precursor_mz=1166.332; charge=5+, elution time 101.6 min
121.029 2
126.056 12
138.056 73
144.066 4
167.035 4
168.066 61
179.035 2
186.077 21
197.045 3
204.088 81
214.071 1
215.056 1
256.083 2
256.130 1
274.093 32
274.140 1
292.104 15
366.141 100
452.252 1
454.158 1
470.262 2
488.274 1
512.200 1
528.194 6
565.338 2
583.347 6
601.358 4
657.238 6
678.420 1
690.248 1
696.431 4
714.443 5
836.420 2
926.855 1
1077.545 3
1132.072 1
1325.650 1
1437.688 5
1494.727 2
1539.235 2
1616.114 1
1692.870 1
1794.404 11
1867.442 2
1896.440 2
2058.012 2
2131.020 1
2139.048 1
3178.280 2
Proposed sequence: unassigned

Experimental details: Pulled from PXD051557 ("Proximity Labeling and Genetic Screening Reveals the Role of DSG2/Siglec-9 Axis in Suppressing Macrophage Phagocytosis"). Organism(s): Homo sapiens. Conditions of this sample: strain: A375 melanoma cell line; material: cells; extract: streptavidin enrichment of biotinylated proteins. The peptides come from proteins digested with trypsin. Note that the data were acquired on Q Exactive with HCD fragmentation.